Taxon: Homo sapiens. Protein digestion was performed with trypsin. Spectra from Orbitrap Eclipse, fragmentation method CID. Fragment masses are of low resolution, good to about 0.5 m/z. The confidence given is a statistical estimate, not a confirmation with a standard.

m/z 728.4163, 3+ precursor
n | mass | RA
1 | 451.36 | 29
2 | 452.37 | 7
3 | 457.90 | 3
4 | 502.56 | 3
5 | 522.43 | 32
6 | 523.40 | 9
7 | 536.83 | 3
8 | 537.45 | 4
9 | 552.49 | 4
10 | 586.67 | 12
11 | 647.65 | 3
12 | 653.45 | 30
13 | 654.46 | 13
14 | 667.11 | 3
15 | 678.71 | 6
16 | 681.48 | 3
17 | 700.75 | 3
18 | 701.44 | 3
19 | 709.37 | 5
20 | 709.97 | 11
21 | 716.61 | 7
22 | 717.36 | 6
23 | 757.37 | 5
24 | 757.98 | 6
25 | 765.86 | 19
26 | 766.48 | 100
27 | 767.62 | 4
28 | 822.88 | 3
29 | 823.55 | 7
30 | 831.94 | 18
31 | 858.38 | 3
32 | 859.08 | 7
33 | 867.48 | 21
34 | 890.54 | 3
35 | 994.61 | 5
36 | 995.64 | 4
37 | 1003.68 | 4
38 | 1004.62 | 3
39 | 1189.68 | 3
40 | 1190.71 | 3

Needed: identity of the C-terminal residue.
Lysine, i.e. K.

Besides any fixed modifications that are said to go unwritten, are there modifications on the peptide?
Reportable modification: yes; a TMTpro tag on the N-terminus and a TMTpro tag on K15.

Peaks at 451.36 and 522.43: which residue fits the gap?
The difference is 71.07, which corresponds to alanine (A), residue mass 71.04.

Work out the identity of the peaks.
451.36 is y1 +K(tmtpro), 522.43 is y2 +A, 653.45 is y3 +M, 766.48 is y4 +L, 994.61 is y6 +NN, 716.61 is b4, 1003.68 is b7 +SEA, 502.56 is b7^2, 1189.68 is b9 +SV, 765.86 is b12^2 +NNL, 831.94 is b13^2 +M, 536.83 is b8-H2O^2, 586.67 is b9-H2O^2, 452.37 is y1 M+1, 523.40 is y2 M+1, 654.46 is y3 M+1, 767.62 is y4 M+1, 1004.62 is b7 M+1, 1190.71 is b9 M+1

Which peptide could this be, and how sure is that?
(tmtpro)-QGLLSEASVNNLMAK(tmtpro) (99%)

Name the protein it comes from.
Mediator of RNA polymerase II transcription subunit 24 (MED24, O75448), residues 370 to 384.

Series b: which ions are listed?
b4, b7, b9, b12 and b13.

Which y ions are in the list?
y1, y2, y3, y4 and y6.

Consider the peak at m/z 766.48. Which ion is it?
At m/z 766.48: y4, corresponding to the last 4 residues (LMAK), charge 1+.